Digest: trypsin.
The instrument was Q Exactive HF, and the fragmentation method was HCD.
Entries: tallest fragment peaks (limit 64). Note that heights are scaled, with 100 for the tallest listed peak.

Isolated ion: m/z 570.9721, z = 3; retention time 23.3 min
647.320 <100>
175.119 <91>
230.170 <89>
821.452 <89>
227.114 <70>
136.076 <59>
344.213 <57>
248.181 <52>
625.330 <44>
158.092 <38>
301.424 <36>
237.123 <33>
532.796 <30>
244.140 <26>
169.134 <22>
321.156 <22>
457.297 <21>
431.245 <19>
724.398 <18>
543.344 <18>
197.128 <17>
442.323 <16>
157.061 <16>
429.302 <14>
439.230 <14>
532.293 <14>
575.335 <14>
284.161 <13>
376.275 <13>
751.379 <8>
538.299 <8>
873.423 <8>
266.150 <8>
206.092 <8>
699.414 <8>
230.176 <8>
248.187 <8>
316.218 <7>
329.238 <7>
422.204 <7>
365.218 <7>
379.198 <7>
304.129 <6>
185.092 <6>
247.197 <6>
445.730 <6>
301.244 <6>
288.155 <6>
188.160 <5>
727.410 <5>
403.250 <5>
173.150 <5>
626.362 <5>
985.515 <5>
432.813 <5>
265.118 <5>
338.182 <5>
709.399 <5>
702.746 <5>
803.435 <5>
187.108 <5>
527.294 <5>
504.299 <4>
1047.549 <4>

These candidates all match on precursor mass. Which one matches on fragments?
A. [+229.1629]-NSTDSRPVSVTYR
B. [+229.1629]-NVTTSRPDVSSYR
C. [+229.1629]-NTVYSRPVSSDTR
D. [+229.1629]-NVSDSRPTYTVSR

A, sequence [+229.1629]-NSTDSRPVSVTYR. Ion matches (b and y): 13 for A, 3 for B, 2 for C and 4 for D.

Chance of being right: 0.99
Annotation: 175.119 -> y1 | 338.182 -> y2 | 439.230 -> y3 | 538.299 -> y4 | 625.330 -> y5 | 724.398 -> y6 | 821.452 -> y7 | 532.796 -> y9^2+ | 344.213 -> b1 | 431.245 -> b2 | 532.293 -> b3 | 647.320 -> b4 | 445.730 -> b6^2+ | 158.092 -> y1-NH3 | 321.156 -> y2-NH3 | 422.204 -> y3-NH3 | 803.435 -> y7-H2O | 1047.549 -> y9-NH3 | 873.423 -> b6-NH3 | 316.218 -> a1 | 403.250 -> a2 | 504.299 -> a3 | 169.134 -> int(PV-CO) | 187.108 -> int(VS) | 197.128 -> int(PV) | 237.123 -> int(TY-CO) | 244.140 -> int(SR) | 265.118 -> int(TY) | 266.150 -> int(PVS-H2O) | 284.161 -> int(PVS) | 288.155 -> int(SVT) | 136.076 -> imm(Y) | 230.170 -> tag ion